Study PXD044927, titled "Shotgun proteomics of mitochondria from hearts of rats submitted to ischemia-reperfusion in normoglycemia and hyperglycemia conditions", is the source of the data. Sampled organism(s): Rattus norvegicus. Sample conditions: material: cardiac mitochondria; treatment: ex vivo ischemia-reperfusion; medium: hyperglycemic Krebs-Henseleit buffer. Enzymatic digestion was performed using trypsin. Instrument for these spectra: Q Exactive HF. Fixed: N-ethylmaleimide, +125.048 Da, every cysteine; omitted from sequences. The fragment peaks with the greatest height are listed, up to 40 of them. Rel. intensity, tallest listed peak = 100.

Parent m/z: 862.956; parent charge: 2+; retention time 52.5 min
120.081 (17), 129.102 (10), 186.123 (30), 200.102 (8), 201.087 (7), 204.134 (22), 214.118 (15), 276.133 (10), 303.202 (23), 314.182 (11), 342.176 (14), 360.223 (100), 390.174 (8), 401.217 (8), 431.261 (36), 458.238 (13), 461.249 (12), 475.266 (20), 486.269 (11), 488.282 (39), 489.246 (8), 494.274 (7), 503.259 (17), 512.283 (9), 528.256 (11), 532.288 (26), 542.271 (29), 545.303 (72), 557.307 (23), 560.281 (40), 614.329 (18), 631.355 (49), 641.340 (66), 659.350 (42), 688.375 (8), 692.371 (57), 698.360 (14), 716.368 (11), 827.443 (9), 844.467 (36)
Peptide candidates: {"NVNAGGHKLGLGLEFQA": "60%"}
Fragment ions: b2 (214.118), y2-H2O (200.102), y2-NH3 (201.087), a2 (186.123), immonium F (120.081)